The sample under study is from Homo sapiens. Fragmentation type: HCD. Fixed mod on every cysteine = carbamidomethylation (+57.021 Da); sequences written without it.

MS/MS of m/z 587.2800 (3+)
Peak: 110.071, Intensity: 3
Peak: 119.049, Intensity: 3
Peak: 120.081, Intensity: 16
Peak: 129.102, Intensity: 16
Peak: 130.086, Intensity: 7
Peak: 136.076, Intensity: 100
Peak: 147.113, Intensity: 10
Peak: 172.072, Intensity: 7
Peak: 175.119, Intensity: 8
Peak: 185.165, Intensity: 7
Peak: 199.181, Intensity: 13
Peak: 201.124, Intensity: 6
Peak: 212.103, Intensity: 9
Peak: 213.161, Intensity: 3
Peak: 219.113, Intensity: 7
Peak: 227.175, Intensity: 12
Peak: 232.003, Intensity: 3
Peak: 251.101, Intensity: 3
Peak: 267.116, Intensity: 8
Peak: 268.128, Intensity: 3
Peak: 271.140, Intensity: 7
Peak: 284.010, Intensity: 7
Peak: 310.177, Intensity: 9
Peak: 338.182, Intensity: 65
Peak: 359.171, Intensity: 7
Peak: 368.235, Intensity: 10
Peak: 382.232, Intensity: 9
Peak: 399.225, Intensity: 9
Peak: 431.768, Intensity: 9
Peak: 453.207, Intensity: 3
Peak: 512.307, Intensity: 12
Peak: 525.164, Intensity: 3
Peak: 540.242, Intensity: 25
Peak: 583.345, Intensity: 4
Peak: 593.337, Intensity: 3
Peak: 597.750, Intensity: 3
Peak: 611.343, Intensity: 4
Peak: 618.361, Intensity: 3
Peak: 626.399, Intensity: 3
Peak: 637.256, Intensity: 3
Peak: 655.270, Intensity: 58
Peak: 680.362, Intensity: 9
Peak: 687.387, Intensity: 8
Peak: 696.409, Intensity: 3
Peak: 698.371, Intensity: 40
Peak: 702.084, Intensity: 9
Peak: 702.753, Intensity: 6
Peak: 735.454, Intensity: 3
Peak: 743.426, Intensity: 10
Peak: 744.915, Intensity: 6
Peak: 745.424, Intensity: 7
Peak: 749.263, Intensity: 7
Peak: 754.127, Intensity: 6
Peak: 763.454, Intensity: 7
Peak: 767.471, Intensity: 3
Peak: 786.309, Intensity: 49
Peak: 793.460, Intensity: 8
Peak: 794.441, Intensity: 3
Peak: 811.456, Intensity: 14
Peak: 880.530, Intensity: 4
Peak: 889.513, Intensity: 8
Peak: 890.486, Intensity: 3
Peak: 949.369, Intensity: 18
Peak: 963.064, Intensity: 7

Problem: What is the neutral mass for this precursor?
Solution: 1758.818 Da, the result of (m/z minus 1.00728) times 3.

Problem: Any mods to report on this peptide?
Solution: No, none.

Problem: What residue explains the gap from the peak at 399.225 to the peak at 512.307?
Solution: The gap comes to 113.082. The residue that fits is leucine or isoleucine (L/I), residue mass 113.084.

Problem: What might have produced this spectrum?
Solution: SPTLLADIYMDSDYR
Confidence: high
Alternative assignments: nothing close

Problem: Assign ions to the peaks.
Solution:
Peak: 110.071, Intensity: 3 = unassigned
Peak: 119.049, Intensity: 3 = unassigned
Peak: 120.081, Intensity: 16 = unassigned
Peak: 129.102, Intensity: 16 = unassigned
Peak: 130.086, Intensity: 7 = unassigned
Peak: 136.076, Intensity: 100 = imm. Y
Peak: 147.113, Intensity: 10 = unassigned
Peak: 172.072, Intensity: 7 = unassigned
Peak: 175.119, Intensity: 8 = y1+
Peak: 185.165, Intensity: 7 = unassigned
Peak: 199.181, Intensity: 13 = int(LL-CO)
Peak: 201.124, Intensity: 6 = unassigned
Peak: 212.103, Intensity: 9 = unassigned
Peak: 213.161, Intensity: 3 = unassigned
Peak: 219.113, Intensity: 7 = unassigned
Peak: 227.175, Intensity: 12 = int(LL)
Peak: 232.003, Intensity: 3 = unassigned
Peak: 251.101, Intensity: 3 = unassigned
Peak: 267.116, Intensity: 8 = unassigned
Peak: 268.128, Intensity: 3 = b3-H2O+
Peak: 271.140, Intensity: 7 = unassigned
Peak: 284.010, Intensity: 7 = unassigned
Peak: 310.177, Intensity: 9 = unassigned
Peak: 338.182, Intensity: 65 = y2+
Peak: 359.171, Intensity: 7 = unassigned
Peak: 368.235, Intensity: 10 = unassigned
Peak: 382.232, Intensity: 9 = unassigned
Peak: 399.225, Intensity: 9 = b4+
Peak: 431.768, Intensity: 9 = unassigned
Peak: 453.207, Intensity: 3 = y3+
Peak: 512.307, Intensity: 12 = b5+
Peak: 525.164, Intensity: 3 = unassigned
Peak: 540.242, Intensity: 25 = y4+
Peak: 583.345, Intensity: 4 = b6+
Peak: 593.337, Intensity: 3 = unassigned
Peak: 597.750, Intensity: 3 = unassigned
Peak: 611.343, Intensity: 4 = int(PTLLAD)
Peak: 618.361, Intensity: 3 = unassigned
Peak: 626.399, Intensity: 3 = unassigned
Peak: 637.256, Intensity: 3 = y5-H2O+
Peak: 655.270, Intensity: 58 = y5+
Peak: 680.362, Intensity: 9 = b7-H2O+
Peak: 687.387, Intensity: 8 = unassigned
Peak: 696.409, Intensity: 3 = unassigned
Peak: 698.371, Intensity: 40 = b7+
Peak: 702.084, Intensity: 9 = unassigned
Peak: 702.753, Intensity: 6 = unassigned
Peak: 735.454, Intensity: 3 = unassigned
Peak: 743.426, Intensity: 10 = unassigned
Peak: 744.915, Intensity: 6 = unassigned
Peak: 745.424, Intensity: 7 = unassigned
Peak: 749.263, Intensity: 7 = unassigned
Peak: 754.127, Intensity: 6 = unassigned
Peak: 763.454, Intensity: 7 = unassigned
Peak: 767.471, Intensity: 3 = unassigned
Peak: 786.309, Intensity: 49 = y6+
Peak: 793.460, Intensity: 8 = unassigned
Peak: 794.441, Intensity: 3 = unassigned
Peak: 811.456, Intensity: 14 = b8+
Peak: 880.530, Intensity: 4 = unassigned
Peak: 889.513, Intensity: 8 = unassigned
Peak: 890.486, Intensity: 3 = unassigned
Peak: 949.369, Intensity: 18 = y7+
Peak: 963.064, Intensity: 7 = unassigned